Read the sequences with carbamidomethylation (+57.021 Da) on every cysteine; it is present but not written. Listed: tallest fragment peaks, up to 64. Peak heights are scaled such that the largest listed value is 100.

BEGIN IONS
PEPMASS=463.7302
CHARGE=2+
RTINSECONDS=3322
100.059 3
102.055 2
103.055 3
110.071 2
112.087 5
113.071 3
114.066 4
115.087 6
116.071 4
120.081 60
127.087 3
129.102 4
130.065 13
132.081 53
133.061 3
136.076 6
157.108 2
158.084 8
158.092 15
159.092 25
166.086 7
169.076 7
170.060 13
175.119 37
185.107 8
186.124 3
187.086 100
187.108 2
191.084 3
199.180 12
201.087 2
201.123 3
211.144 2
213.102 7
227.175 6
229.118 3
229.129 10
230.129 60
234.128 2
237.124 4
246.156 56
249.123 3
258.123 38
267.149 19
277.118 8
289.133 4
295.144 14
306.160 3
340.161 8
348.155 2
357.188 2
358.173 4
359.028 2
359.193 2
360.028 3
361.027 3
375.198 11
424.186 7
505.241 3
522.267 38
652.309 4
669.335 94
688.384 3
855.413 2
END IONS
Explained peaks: [(102.055, "E immonium"), (112.087, "R-NH3 immonium"), (120.081, "F immonium"), (157.108, "y1-H2O"), (158.092, "y1-NH3"), (159.092, "W immonium"), (175.119, "y1"), (201.087, "int. EA"), (229.129, "y2-NH3"), (230.129, "a2"), (246.156, "y2"), (249.123, "int. FE-CO"), (258.123, "b2"), (267.149, "int. FF-CO"), (277.118, "int. FE"), (295.144, "int. FF"), (348.155, "int. FEA"), (357.188, "y3-H2O"), (358.173, "y3-NH3"), (375.198, "y3"), (424.186, "int. FFE"), (505.241, "y4-NH3"), (522.267, "y4"), (652.309, "y5-NH3"), (669.335, "y5"), (855.413, "y6")]
Call: AWFFEAR (prob. 99%)
Modifications: none
Chemical formula: C46H59N11O10
Bond coverage: 6 of 6
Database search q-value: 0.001
Organism: Synechococcus elongatus
Observed mass: 925.446 Da
Specificity: one end was not made by the enzyme
Order taken from the database: none

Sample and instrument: Sample source (organism): Synechococcus elongatus PCC 7942 = FACHB-805. Protease: trypsin. Run on Q Exactive.